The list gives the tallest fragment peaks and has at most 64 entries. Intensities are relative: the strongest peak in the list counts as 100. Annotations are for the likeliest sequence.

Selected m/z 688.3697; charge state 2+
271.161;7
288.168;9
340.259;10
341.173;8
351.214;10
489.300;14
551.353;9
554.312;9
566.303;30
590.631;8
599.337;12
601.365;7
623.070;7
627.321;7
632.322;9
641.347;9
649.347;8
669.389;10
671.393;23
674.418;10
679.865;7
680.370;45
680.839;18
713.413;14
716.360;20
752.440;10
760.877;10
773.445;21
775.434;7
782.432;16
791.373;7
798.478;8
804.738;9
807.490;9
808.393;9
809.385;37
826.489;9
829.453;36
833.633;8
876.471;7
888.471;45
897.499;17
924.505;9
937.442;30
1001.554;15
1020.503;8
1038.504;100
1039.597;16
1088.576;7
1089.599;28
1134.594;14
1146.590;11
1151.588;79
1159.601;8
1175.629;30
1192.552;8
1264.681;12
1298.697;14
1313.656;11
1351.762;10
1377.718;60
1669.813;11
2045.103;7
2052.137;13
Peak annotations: b9 at 888.47, y11 at 1175.63, y7 at 773.45, y9 at 1001.55, prec-NH3++ at 679.87, y10 at 1088.58, y5 at 601.37
Likeliest peptide: SLSSLDTALAELR 90%
Mods: none | Elemental formula: C58H102N16O22 | Theoretical neutral mass: 1374.7355 Da | Error: -7.7 ppm | Explained intensity: 12% | Bonds covered: 6 of 12 | Order taken from the database: S1-L2, L5-D6, T7-A8, A10-R13

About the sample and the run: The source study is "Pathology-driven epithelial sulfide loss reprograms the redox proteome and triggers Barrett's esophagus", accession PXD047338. The sample under study is from Homo sapiens. Conditions of this sample: material: esophageal biopsy. The sample was digested using trypsin. Instrument used: timsTOF Pro 2.